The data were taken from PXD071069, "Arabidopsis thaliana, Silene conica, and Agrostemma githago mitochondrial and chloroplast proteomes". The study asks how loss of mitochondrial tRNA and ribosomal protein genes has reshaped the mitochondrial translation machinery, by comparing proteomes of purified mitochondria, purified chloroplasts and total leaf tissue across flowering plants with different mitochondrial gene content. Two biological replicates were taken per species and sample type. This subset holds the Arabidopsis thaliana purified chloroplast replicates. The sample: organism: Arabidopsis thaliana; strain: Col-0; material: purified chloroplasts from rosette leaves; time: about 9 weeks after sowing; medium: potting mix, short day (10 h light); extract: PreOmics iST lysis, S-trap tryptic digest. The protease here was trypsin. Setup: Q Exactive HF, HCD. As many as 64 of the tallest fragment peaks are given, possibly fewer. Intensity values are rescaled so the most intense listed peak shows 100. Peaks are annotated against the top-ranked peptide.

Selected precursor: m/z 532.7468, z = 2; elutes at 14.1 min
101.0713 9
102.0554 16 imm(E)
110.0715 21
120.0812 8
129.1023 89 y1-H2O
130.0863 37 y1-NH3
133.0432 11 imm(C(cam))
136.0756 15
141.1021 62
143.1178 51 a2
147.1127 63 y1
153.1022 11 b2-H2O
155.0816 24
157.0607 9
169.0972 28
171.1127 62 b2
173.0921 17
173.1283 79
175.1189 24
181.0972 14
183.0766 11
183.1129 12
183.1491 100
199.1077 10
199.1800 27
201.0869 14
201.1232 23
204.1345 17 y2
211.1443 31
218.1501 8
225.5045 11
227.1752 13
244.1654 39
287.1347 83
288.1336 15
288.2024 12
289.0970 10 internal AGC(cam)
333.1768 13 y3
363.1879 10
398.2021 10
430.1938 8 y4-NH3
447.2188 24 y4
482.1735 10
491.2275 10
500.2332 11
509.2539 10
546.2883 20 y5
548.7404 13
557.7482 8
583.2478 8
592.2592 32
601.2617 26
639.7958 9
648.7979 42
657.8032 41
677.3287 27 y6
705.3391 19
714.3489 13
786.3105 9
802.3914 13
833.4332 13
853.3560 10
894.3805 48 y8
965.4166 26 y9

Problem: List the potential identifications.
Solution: VAGC(cam)MVNEGK (secure)